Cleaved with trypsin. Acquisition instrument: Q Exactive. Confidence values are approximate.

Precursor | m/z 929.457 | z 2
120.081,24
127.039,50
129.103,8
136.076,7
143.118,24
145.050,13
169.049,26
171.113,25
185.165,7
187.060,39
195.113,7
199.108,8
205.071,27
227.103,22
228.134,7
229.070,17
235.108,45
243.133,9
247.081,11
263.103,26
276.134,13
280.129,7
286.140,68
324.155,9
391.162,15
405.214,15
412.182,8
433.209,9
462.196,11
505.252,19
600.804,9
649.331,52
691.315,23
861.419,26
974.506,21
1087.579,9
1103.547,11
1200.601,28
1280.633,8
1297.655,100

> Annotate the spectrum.
120.08 [F immonium], 143.12 [a_2], 171.11 [b_2], 195.11 [int PP], 199.11 [int PE-CO], 227.10 [int PE], 228.13 [int GIG], 235.11 [int DF-CO], 243.13 [int EL], 263.10 [int DF], 276.13 [int FQ], 286.14 [b_3], 324.16 [int PPE], 391.16 [int DFQ], 405.21 [a_4], 433.21 [b_4], 505.25 [y_4], 600.80 [y_11(2+)], 649.33 [y_12(2+)], 691.32 [y_6], 861.42 [y_8], 974.51 [y_9], 1103.55 [y_10], 1200.60 [y_11], 1280.63 [y_12-NH3], 1297.66 [y_12]

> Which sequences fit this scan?
#1 AVDFQPPELGIGEWSGR (99%)

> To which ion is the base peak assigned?
The peak at m/z 1297.655 is the ion y_12, which here means the last 12 residues (PPELGIGEWSGR), charge 1+.

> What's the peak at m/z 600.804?
That peak, m/z 600.804, is y_11(2+): the last 11 residues (PELGIGEWSGR), charge 2+.

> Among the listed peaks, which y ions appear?
y4, y6, y8, y9, y10, y11 and y12.

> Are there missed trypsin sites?
Count: 0.